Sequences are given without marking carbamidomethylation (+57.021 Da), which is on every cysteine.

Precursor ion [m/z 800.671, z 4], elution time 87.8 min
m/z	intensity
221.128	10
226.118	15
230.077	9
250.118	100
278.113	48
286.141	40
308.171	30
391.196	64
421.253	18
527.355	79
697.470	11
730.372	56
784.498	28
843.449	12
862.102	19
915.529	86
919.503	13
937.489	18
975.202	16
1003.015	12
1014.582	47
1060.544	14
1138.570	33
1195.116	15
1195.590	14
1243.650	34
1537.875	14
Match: NYIILGHLGVDTTTKEEWRGDSLAQALAK
Chance of being right: 0.60
Lower-ranked matches: anything else 0.40
Measured neutral mass: 3198.655 Da
Interpreted peaks:
250.118,a2
278.113,b2
308.171,int(LGH)
391.196,b3
421.253,int(ILGH)
1003.015,y18++
1138.570,y21++
1195.116,y22++

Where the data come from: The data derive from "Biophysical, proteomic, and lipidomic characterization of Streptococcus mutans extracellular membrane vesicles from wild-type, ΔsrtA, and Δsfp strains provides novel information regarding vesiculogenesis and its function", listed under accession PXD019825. The material is from Streptococcus mutans serotype C. Proteolytic enzyme: trypsin. The data come from Q Exactive HF.